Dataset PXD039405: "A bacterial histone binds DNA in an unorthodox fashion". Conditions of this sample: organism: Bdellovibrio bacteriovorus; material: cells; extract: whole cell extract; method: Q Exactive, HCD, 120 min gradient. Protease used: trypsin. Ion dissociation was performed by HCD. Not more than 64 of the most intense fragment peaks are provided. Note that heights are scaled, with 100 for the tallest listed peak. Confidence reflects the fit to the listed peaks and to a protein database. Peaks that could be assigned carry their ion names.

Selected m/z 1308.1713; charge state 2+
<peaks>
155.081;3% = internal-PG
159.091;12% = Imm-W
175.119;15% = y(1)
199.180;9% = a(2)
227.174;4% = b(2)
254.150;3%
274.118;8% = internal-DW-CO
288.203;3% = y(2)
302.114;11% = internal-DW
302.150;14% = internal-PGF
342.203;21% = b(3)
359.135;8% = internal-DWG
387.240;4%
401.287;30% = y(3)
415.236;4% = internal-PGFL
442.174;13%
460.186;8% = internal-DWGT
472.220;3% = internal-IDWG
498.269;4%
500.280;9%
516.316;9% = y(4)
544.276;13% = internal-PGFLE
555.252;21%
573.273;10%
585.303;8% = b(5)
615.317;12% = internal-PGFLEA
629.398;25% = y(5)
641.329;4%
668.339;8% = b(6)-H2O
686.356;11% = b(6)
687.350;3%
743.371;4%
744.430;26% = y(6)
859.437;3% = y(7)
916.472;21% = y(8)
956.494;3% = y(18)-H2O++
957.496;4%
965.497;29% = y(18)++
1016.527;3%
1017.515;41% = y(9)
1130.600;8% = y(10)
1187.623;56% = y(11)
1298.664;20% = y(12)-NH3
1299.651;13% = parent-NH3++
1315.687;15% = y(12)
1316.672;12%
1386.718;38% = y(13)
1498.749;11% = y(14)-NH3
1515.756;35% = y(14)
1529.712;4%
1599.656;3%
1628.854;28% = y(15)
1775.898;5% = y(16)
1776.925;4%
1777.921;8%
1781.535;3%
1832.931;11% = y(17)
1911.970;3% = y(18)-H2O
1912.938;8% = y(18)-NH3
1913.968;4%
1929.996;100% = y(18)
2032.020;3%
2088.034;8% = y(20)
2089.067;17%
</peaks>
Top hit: LIDWGTPGFLEAQGLTGDDLDLIR
Estimated confidence: 99%
Formula: C118H183N29O38
Mass error: +0.1 ppm
Explained intensity: 84%
Cleavages seen: 22 of 23
Protein: Glutathionylspermidine synthase pre-ATP-grasp-like domain-containing protein (Bd3526, Q6MHL5)
Residues: 246-269
Protein's organism: Bdellovibrio bacteriovorus
Measured neutral mass: 2614.328 Da
Order not fixed by the main ion series: none